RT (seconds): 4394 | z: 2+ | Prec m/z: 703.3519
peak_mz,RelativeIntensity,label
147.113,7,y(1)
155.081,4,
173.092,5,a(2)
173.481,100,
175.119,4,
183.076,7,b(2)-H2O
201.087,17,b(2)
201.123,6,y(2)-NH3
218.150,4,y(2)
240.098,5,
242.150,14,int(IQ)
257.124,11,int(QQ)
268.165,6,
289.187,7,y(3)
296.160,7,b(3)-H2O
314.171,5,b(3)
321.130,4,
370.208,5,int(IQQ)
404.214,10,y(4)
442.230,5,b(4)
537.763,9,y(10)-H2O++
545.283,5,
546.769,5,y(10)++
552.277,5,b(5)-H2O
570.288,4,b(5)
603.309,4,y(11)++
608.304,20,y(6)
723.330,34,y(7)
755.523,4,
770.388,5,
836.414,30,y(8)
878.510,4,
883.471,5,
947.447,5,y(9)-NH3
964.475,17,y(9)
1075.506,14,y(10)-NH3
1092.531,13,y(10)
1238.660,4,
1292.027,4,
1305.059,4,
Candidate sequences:
- EAIQQLDGFDAAK, probability 99%
Modifications: none; Molecular formula: C61H96N16O22; Calculated mass: 1404.6885 Da; Explained intensity: 63%; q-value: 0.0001; Species: Chlamydomonas reinhardtii; Precursor neutral mass: 1404.689 Da; Stretches of unproven order: E1-A2, G8-F9

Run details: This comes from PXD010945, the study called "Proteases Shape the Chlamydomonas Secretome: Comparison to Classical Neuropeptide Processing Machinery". organism=Chlamydomonas reinhardtii. Experimental condition: material: soluble secretome of mating gametes; extract: SDS-PAGE gel slice, tryptic digest. Digested with trypsin. Instrument: Orbitrap Fusion (fragmentation by HCD).